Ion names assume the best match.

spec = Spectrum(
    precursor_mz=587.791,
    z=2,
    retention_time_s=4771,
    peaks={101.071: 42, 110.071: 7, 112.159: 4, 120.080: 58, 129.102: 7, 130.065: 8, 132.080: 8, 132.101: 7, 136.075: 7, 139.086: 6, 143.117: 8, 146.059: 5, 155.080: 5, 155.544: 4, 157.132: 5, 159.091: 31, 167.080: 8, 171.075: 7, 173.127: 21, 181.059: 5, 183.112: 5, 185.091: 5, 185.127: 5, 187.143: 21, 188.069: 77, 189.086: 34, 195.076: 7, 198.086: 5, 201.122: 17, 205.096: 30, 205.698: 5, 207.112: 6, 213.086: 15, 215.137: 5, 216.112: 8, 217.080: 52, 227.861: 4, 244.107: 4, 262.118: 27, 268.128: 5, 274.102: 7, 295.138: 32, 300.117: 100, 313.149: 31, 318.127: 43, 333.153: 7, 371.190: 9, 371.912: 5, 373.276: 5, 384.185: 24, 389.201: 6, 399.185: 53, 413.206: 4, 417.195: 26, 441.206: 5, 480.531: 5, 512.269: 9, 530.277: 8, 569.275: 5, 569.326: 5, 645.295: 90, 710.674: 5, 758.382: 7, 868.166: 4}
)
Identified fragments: 205.096 is y1 +W, 262.118 is y2 +G, 333.153 is y3 +A, 645.295 is y6 +PSQ, 758.382 is y7 +I, 217.080 is b2 +SE, 318.127 is b3 +T, 417.195 is b4 +V, 530.277 is b5 +I, 244.107 is y2-H2O, 300.117 is b3-H2O, 399.185 is b4-H2O, 512.269 is b5-H2O, 189.086 is a2, 389.201 is a4, 167.080 is int. PS-H2O, 173.127 is int. TV-CO, 183.112 is int. TV-H2O, 185.091 is int. PS, 201.122 is int. TV, 295.138 is int. PSQ-H2O, 313.149 is int. PSQ, 384.185 is int. PSQA, 441.206 is int. PSQAG, 101.071 is imm Q, 159.091 is imm W
Rank 1: SETVIPSQAGW (0.99)
Modified residues: none
Formula: C52H79N13O18
Theoretical neutral mass: 1173.5666 Da
Backbone bonds with an ion: 7 of 10
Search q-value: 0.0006
Protein: BMA-UNC-87, isoform b (Bma-unc-87, A0A5S6PJF5)
Organism: Brugia malayi
Precursor neutral mass: 1173.567 Da
Peptide ends: one end was not made by the enzyme
Residues whose order the peaks leave open: S1-E2, P6-Q8

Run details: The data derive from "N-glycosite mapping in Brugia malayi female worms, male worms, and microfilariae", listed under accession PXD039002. Derived from Brugia malayi. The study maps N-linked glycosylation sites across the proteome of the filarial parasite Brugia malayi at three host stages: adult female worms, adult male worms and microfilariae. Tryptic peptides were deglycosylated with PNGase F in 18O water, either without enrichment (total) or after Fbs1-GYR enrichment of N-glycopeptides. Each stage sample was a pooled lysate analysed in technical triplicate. Sample details: material: whole worms; time: adult female; treatment: PNGase F deglycosylation in 18O water; extract: total tryptic peptides (no enrichment). Proteolytic enzyme: trypsin. Spectra were recorded on Q Exactive using HCD fragmentation.